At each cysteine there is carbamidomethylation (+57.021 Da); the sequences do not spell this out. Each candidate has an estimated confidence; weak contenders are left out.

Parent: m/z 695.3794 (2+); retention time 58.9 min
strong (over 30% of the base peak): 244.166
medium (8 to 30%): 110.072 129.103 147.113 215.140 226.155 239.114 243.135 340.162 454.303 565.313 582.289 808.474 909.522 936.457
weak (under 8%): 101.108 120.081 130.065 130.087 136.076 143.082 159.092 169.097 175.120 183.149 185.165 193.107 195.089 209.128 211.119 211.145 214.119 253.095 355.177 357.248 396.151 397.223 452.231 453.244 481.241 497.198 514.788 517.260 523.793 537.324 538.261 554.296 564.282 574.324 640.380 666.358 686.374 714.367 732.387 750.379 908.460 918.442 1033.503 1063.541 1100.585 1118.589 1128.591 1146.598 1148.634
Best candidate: LETHTPAWPLPK - 99%
Chemical formula: C66H100N16O17 | Mass error: -0.7 ppm | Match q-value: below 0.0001 | Protein: phosphoserine transaminase (Pden_0813, A1B081) | Residues: 213-224 | Organism: Paracoccus denitrificans | Order taken from the database: L1-E2, P6-A7
Peak assignments:
244.17,y2
808.47,y7
454.30,y4
239.11,int(TH)
110.07,immonium H
226.16,y2-H2O
582.29,b5
129.10,y1-H2O
147.11,y1
936.46,b8
565.31,y10-H2O++
909.52,y8
243.14,b2
215.14,a2
340.16,int(THT)
564.28,b5-H2O
1146.60,b10
481.24,b4
453.24,a4
1128.59,b10-H2O
686.37,parent-H2O++
918.44,b8-H2O
554.30,a5
750.38,b7
355.18,int(PAW)
159.09,immonium W
514.79,y9-H2O++
908.46,a8
640.38,y5
169.10,int(PA)
211.12,int(TH-CO)
183.15,int(PL-CO)
517.26,b9++
130.09,y1-NH3
211.15,int(PL)
452.23,int(PAWP)
397.22,int(WPL)
357.25,y3
1033.50,b9
523.79,y9++
101.11,immonium K

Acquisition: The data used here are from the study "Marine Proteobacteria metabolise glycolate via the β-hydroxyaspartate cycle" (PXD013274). Organism of origin: Paracoccus denitrificans PD1222. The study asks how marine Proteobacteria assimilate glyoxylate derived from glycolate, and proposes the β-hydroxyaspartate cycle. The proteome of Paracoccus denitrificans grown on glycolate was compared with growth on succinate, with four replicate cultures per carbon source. Conditions of this sample: strain: PD1222; material: cells; time: mid-exponential phase; extract: SDS lysate, tryptic peptides (SP3). The proteins had been digested by trypsin. Instrument of acquisition: Q Exactive.